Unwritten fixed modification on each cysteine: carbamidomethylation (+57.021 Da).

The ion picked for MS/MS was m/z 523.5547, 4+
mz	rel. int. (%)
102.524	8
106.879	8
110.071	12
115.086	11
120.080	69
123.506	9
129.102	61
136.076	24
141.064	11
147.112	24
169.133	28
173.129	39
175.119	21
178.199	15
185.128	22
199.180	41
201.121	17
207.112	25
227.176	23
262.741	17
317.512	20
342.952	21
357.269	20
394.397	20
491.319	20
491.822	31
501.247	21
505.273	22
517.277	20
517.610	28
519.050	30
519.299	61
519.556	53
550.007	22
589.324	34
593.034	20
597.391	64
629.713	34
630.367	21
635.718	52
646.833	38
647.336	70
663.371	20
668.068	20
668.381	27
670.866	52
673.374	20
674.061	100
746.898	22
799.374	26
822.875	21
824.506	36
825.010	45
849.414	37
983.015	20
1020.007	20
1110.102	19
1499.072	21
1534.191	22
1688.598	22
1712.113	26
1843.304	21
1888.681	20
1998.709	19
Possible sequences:
1. ADEKPSNGVLVHMVKLLIK (strong)
Calculated mass: 2090.1922 Da | Explained intensity: 30% | Precursor neutral mass: 2090.190 Da | Order not shown by the fragments: E3-K4, P5-V9, L10-V11, H12-M13, V14-I18
Identified fragments: 147.112: y1, 357.269: y6(2+), 491.319: y8(2+), 597.391: y10(2+), 824.506: y15(2+), 550.007: y15(3+), 635.718: y17(3+), 674.061: y18(3+), 129.102: y1-H2O, 519.050: precursor-H2O(4+), 519.299: precursor-NH3(4+), 110.071: immonium H, 825.010: y15(2+) iso1

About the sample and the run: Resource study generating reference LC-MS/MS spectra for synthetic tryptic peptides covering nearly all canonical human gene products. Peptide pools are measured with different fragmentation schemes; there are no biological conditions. Experimental condition: run type: standard. Fragmented by HCD. Material: synthetic peptides.